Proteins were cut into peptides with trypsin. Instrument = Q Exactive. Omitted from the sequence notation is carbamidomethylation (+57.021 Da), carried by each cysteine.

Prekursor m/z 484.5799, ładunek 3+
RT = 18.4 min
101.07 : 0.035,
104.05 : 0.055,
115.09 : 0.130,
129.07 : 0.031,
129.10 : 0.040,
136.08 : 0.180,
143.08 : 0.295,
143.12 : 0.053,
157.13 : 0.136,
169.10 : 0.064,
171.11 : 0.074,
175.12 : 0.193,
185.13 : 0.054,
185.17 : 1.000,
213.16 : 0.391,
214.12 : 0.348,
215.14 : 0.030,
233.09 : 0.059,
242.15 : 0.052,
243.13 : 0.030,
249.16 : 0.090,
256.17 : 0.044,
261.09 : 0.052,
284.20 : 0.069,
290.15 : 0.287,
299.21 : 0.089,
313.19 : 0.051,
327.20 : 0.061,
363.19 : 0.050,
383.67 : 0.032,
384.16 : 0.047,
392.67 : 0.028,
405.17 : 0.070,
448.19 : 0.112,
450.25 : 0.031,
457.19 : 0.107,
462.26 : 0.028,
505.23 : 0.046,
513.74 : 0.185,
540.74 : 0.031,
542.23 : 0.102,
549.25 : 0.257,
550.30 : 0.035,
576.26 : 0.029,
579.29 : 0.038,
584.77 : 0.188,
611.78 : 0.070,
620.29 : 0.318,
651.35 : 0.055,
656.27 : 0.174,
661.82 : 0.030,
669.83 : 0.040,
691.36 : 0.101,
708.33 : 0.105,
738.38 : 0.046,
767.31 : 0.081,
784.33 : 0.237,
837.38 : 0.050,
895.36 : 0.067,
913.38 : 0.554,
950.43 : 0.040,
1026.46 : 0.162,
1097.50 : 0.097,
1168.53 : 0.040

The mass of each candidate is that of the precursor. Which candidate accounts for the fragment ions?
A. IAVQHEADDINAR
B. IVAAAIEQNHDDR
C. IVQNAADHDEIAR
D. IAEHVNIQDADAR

Answer: B, IVAAAIEQNHDDR. Matched b and y ions by option: 6 for A, 19 for B, 4 for C and 4 for D.

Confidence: 0.99
Peak identities:
y1 175.12
y2 290.15
y3 405.17
y4 542.23
y5 656.27
y6 784.33
y6^2 392.67
y7 913.38
y7^2 457.19
y8 1026.46
y8^2 513.74
y9 1097.50
y9^2 549.25
y10 1168.53
y10^2 584.77
y11^2 620.29
y12^2 669.83
b2 213.16
b3 284.20
y6-NH3 767.31
y6-H2O^2 383.67
y6-NH3^2 384.16
y7-H2O 895.36
y7-H2O^2 448.19
y8-NH3^2 505.23
y9-NH3^2 540.74
y10-NH3^2 576.26
y11-NH3^2 611.78
a2 185.17
int(AA-CO) 115.09
int(AA) 143.08
int(VA-CO) 143.12
int(AI-CO) 157.13
int(VA) 171.11
int(AI) 185.13
int(AAA) 214.12
int(IE-CO) 215.14
int(VAA) 242.15
int(IE) 243.13
int(AAI) 256.17
int(VAAA) 313.19
int(AAAI) 327.20
Imm-Q 101.07